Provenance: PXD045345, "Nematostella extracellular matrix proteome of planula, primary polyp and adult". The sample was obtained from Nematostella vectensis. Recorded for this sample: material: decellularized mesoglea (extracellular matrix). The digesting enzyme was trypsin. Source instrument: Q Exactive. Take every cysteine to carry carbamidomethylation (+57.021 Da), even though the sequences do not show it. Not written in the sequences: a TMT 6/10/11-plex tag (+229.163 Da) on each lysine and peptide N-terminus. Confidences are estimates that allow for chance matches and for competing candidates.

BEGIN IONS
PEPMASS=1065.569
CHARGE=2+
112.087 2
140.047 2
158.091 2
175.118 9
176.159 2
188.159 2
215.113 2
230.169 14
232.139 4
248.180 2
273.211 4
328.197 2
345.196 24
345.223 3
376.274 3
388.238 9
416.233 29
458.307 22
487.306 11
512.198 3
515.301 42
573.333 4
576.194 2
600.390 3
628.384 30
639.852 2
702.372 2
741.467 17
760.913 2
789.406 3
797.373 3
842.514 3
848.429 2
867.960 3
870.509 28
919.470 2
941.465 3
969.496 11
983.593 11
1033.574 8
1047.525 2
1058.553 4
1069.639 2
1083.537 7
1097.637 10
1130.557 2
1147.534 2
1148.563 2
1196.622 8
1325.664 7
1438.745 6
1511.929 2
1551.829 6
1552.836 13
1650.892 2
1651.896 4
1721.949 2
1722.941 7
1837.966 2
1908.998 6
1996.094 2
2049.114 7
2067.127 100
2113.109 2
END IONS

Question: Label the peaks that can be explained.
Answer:
175.118  y1
232.139  y2
345.223  y3
458.307  y4
573.333  y5
702.372  y6
789.406  y7
1147.534  y10
345.196  b1
416.233  b2
515.301  b3
628.384  b4
741.467  b5
870.509  b6
983.593  b7
1097.637  b8
158.091  y1-NH3
215.113  y2-NH3
328.197  y3-NH3
969.496  y9-CH4SO
1083.537  y10-CH4SO
1196.622  y11-CH4SO
1325.664  y12-CH4SO
1438.745  y13-CH4SO
1551.829  y14-CH4SO
1650.892  y15-CH4SO
388.238  a2
487.306  a3
600.390  a4
842.514  a6
1069.639  a8
576.194  int. PM(+15.99)SED
112.087  imm R-NH3
230.169  tag ion

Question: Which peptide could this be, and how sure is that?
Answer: DAVLLEINPM(+15.99)SEDLLGR (99%)

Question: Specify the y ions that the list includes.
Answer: y1, y2, y3, y4, y5, y6, y7 and y10.

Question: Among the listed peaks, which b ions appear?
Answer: b1, b2, b3, b4, b5, b6, b7 and b8.

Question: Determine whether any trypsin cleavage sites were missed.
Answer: None.

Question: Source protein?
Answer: Succinate--CoA ligase [ADP-forming] subunit beta, mitochondrial (NEMVEDRAFT_v1g208385, A7S8F2), residues 224 to 240.